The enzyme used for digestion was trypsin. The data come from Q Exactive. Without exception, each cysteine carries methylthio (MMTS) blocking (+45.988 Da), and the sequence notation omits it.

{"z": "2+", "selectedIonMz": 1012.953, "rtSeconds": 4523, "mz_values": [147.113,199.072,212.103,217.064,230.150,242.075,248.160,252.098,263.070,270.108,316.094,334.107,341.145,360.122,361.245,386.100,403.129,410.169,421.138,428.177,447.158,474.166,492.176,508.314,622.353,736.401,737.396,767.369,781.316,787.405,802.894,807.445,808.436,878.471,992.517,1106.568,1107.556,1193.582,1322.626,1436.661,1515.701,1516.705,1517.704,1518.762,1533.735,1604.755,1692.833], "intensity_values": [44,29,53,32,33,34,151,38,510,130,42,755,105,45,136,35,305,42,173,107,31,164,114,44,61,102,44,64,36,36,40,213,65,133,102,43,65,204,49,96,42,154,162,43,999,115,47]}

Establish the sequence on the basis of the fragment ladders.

The precursor ion at m/z 1012.953 carries charge 2+, so its neutral mass is 2023.891 Da.

The y ions, taken from the C-terminus, build up from water plus a proton (19.018):
y1 147.113: +128.095 = K
y2 248.160: +101.047 = T
y3 361.245: +113.085 = L/I
y4 508.314: +147.069 = F
y5 622.353: +114.039 = N
y6 736.401: +114.048 = N
y7 807.445: +71.044 = A
y8 878.471: +71.026 = A
y9 992.517: +114.046 = N
y10 1106.568: +114.051 = N
y11 1193.582: +87.014 = S
y12 1322.626: +129.044 = E
y13 1436.661: +114.035 = N
y15 1604.755: +168.094 = a gap consistent with A + P
Step from the last y ion to MH+: 420.14 = unidentified residues

We read the b series from the N-terminus, starting from a proton (1.007):
b2 263.070: +262.063 = a gap consistent with C(+45.99) + L/I, or D + M(+15.99), or M + M
b3 334.107: +71.037 = A
b4 421.138: +87.031 = S
b5 492.176: +71.038 = A

Given the precursor mass, the b ion at 492.176 and the y ion at 1436.661 break bonds that are 97.07 apart: P

Reading, N- to C-terminus: <gap 262.063>ASAPNESNNAANNFLTK (unresolved stretches are given as masses). Read L as L or I.

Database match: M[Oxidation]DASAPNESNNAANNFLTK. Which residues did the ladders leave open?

262.063 = M[Oxidation]D (calculated 262.062)
The whole peptide comes to 2023.891 Da, against 2023.891 measured.

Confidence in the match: confident
What each peak is: y1 at 147.113; b2-64 at 199.072; int PN at 212.103; y2-18 at 230.150; y2 at 248.160; b2 at 263.070; b3-64 at 270.108; b3-18 at 316.094; b3 at 334.107; int PNE at 341.145; y3 at 361.245; b4-18 at 403.129; b4 at 421.138; b5-64 at 428.177; b5-18 at 474.166; b5 at 492.176; y4 at 508.314; y5 at 622.353; y6 at 736.401; y14^2 at 767.369; y15^2 at 802.894; y7 at 807.445; y8 at 878.471; y9 at 992.517; y10 at 1106.568; y11 at 1193.582; y12 at 1322.626; y13 at 1436.661; y14-18 at 1515.701; y14-17 at 1516.705; y14-17 isotope at 1517.704; y14 at 1533.735; y15 at 1604.755